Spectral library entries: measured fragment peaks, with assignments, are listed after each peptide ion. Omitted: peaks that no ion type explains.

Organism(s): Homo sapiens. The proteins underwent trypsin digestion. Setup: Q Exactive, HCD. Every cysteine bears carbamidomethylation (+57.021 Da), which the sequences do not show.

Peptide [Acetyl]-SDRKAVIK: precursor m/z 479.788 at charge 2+
mz 102.055 intensity 4 annotation a1+
mz 112.087 intensity 5 annotation Imm-R-NH3
mz 129.102 intensity 82 annotation y1-H2O+
mz 130.050 intensity 4 annotation b1+
mz 130.086 intensity 53 annotation y1-NH3+
mz 147.113 intensity 70 annotation y1+
mz 242.186 intensity 5 annotation y2-H2O+
mz 260.197 intensity 27 annotation y2+
mz 291.653 intensity 8 annotation b5-H2O++
mz 300.658 intensity 3 annotation b5++
mz 350.193 intensity 12 annotation b6++
mz 357.753 intensity 8 annotation y6++
mz 401.176 intensity 5 annotation b3+
mz 406.735 intensity 4 annotation b7++
mz 470.782 intensity 18 annotation prec-H2O++
mz 471.275 intensity 10 annotation prec-NH3++
mz 529.273 intensity 10 annotation b4+
mz 572.314 intensity 5 annotation a5+
mz 582.298 intensity 4 annotation b5-H2O+
mz 583.286 intensity 4 annotation b5-NH3+
mz 600.308 intensity 22 annotation b5+
mz 671.382 intensity 39 annotation a6+
mz 681.367 intensity 3 annotation b6-H2O+
mz 682.354 intensity 5 annotation b6-NH3+
mz 699.377 intensity 100 annotation b6+
mz 784.466 intensity 44 annotation a7+
mz 812.461 intensity 63 annotation b7+
Confidence in the match: 99%

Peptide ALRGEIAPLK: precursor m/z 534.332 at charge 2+
mz 102.056 intensity 1 annotation Imm-E
mz 129.102 intensity 20 annotation y1-H2O+
mz 130.086 intensity 22 annotation y1-NH3+
mz 141.103 intensity 2 annotation internal-AP-CO
mz 147.113 intensity 36 annotation y1+
mz 157.133 intensity 3 annotation a2+
mz 169.097 intensity 2 annotation internal-AP
mz 183.149 intensity 10 annotation internal-PL-CO
mz 211.144 intensity 8 annotation internal-PL
mz 260.196 intensity 7 annotation y2+
mz 320.692 intensity 2 annotation b6++
mz 341.230 intensity 2 annotation b3+
mz 356.210 intensity 6 annotation b7++
mz 357.249 intensity 23 annotation y3+
mz 404.736 intensity 6 annotation b8++
mz 428.286 intensity 4 annotation y4+
mz 510.266 intensity 2 annotation b5-NH3+
mz 527.292 intensity 14 annotation b5+
mz 612.382 intensity 3 annotation a6+
mz 640.376 intensity 19 annotation b6+
mz 683.418 intensity 22 annotation a7+
mz 693.402 intensity 2 annotation b7-H2O+
mz 694.390 intensity 1 annotation b7-NH3+
mz 711.413 intensity 100 annotation b7+
mz 727.432 intensity 2 annotation y7+
mz 808.466 intensity 3 annotation b8+
mz 866.509 intensity 3 annotation y8-NH3+
mz 893.555 intensity 40 annotation a9+
mz 921.549 intensity 27 annotation b9+
Confidence in the match: 99%

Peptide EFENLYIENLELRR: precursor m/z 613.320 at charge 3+
mz 102.055 intensity 25 annotation a1+
mz 112.087 intensity 4 annotation Imm-R-NH3
mz 120.081 intensity 47 annotation Imm-F
mz 136.076 intensity 14 annotation Imm-Y
mz 175.119 intensity 18 annotation y1+
mz 200.139 intensity 7 annotation internal-NL-CO
mz 215.139 intensity 5 annotation internal-IE-CO
mz 226.082 intensity 9 annotation internal-EN-H2O
mz 228.134 intensity 4 annotation internal-NL
mz 243.134 intensity 4 annotation internal-IE
mz 244.093 intensity 13 annotation internal-EN
mz 249.123 intensity 34 annotation a2+
mz 249.160 intensity 10 annotation internal-LY-CO
mz 259.108 intensity 20 annotation b2-H2O+
mz 277.118 intensity 6 annotation b2+
mz 277.155 intensity 5 annotation internal-LY
mz 339.166 intensity 4 annotation internal-ENL-H2O
mz 357.176 intensity 5 annotation internal-ENL
mz 388.150 intensity 9 annotation b3-H2O+
mz 391.198 intensity 3 annotation internal-NLY
mz 400.740 intensity 18 annotation y6++
mz 444.304 intensity 7 annotation y3+
mz 456.254 intensity 3 annotation y7-H2O++
mz 465.261 intensity 18 annotation y7++
mz 502.193 intensity 7 annotation b4-H2O+
mz 521.803 intensity 51 annotation y8++
mz 556.320 intensity 4 annotation y4-NH3+
mz 594.822 intensity 3 annotation y9-NH3++
mz 603.334 intensity 100 annotation y9++
mz 615.275 intensity 8 annotation b5-H2O+
mz 659.876 intensity 38 annotation y10++
mz 669.403 intensity 3 annotation y5-NH3+
mz 708.384 intensity 15 annotation y11-NH3++
mz 716.897 intensity 53 annotation y11++
mz 772.413 intensity 14 annotation y12-H2O++
mz 772.909 intensity 25 annotation y12-NH3++
mz 781.419 intensity 47 annotation y12++
mz 783.446 intensity 7 annotation y6-NH3+
mz 800.473 intensity 3 annotation y6+
mz 854.952 intensity 7 annotation y13++
mz 912.489 intensity 14 annotation y7-NH3+
mz 929.515 intensity 4 annotation y7+
mz 1025.572 intensity 7 annotation y8-NH3+
mz 1042.599 intensity 3 annotation y8+
mz 1188.635 intensity 5 annotation y9-NH3+
Confidence in the match: 99%